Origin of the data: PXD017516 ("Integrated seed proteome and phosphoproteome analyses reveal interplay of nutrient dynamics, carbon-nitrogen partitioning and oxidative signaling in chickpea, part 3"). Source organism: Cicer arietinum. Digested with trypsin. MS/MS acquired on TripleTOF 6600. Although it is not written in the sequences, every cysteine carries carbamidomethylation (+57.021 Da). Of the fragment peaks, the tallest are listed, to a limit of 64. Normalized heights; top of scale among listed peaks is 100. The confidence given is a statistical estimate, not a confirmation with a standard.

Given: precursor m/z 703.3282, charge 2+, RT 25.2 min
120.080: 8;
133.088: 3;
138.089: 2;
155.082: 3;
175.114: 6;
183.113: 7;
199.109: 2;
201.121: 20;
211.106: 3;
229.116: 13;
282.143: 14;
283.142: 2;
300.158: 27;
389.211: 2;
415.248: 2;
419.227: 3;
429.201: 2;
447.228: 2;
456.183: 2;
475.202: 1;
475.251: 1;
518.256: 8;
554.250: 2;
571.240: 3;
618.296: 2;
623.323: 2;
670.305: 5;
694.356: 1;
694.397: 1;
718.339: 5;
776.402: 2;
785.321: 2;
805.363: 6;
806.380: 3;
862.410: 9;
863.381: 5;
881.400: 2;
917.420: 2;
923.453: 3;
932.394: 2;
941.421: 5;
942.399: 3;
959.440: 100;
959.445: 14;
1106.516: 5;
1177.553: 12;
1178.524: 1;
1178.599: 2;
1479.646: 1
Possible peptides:
- EVAFPGSAEEVDR [high, 90%]
Mods: none
Monoisotopic mass: 1404.6521 Da
Explained intensity: 47%
Bonds covered: 7 of 12
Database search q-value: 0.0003
Order not fixed by the main ion series: E1-V2, P5-G6, A8-E9, V11-R13
Peak annotations:
120.080	imm F
155.082	int PG
201.121	a2
211.106	b2-H2O
229.116	b2
282.143	b3-H2O
300.158	b3
389.211	y3
419.227	a4
429.201	int AEEV
447.228	b4
518.256	y4
571.240	int PGSAEE
718.339	y6
805.363	y7
941.421	y9-H2O
942.399	y9-NH3
959.445	y9
1106.516	y10
1177.553	y11